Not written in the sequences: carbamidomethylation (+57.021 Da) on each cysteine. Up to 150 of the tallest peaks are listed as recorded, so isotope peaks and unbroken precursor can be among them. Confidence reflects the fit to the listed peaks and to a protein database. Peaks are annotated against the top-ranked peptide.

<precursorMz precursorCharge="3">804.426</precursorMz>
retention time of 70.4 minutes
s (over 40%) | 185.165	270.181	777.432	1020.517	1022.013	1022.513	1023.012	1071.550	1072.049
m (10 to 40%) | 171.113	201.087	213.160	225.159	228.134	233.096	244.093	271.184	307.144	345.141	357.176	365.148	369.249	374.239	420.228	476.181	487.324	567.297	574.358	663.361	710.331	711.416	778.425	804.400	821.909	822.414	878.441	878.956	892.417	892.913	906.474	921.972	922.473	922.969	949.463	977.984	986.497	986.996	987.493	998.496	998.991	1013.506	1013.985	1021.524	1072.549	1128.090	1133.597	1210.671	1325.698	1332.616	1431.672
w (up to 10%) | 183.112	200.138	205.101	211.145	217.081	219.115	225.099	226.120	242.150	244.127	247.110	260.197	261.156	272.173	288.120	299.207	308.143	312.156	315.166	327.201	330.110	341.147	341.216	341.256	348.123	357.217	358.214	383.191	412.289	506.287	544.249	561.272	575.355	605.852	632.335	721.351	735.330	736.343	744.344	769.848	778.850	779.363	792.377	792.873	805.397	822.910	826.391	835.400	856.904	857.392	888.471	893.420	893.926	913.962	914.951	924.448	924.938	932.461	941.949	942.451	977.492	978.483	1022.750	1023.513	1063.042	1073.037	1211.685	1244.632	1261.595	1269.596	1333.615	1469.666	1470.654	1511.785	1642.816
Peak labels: 171.113 -> VA internal; 185.165 -> VI-CO internal; 200.138 -> LN-CO internal; 201.087 -> AE internal; 213.160 -> VI internal; 217.081 -> ES internal; 225.099 -> HS internal; 228.134 -> LN internal; 260.197 -> y2; 270.181 -> b3; 271.184 -> b3 M+1; 288.120 -> AES internal; 315.166 -> SLN internal; 341.216 -> LNI internal; 341.256 -> a4; 357.217 -> y3-NH3; 369.249 -> b4; 374.239 -> y3; 487.324 -> y4; 574.358 -> y5; 605.852 -> y10²⁺; 663.361 -> y11²⁺; 711.416 -> y6; 821.909 -> y14²⁺; 822.414 -> y14²⁺ M+1; 822.910 -> y14²⁺ M+2; 878.441 -> y15²⁺; 921.972 -> y16²⁺; 922.473 -> y16²⁺ M+1; 922.969 -> y16²⁺ M+2; 977.492 -> y17-H2O²⁺; 977.984 -> y17-NH3²⁺; 978.483 -> y17-NH3²⁺ M+1; 986.497 -> y17²⁺; 986.996 -> y17²⁺ M+1; 987.493 -> y17²⁺ M+2; 1013.506 -> y18-NH3²⁺; 1022.013 -> y18²⁺; 1022.513 -> y18²⁺ M+1; 1023.012 -> y18²⁺ M+2; 1023.513 -> y18²⁺ M+3; 1063.042 -> y19-NH3²⁺; 1071.550 -> y19²⁺; 1072.049 -> y19²⁺ M+1; 1072.549 -> y19²⁺ M+2; 1128.090 -> y20²⁺; 1210.671 -> y10; 1211.685 -> y10 M+1; 1325.698 -> y11; 1511.785 -> y13; 1642.816 -> y14
Best match: GVIVAESIMADDRETLHSLNIK
Match confidence: 0.99
Mods: none; Chemical formula: C103H175N29O35S; Calculated mass: 2410.2526 Da; Explained intensity: 56%; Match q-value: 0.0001; Source protein: Vitellogenin domain-containing protein (DPMN_192633, A0A9D4BFA6); Residues: 138-159; Species: Dreissena polymorpha; Order not fixed by the main ion series: G1-V2, A10-D11, R13-L16, I21-K22

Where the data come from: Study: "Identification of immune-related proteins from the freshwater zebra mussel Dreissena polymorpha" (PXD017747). The sample originates from Dreissena polymorpha. Peptides were produced with trypsin as the protease. Which instrument? Q Exactive HF.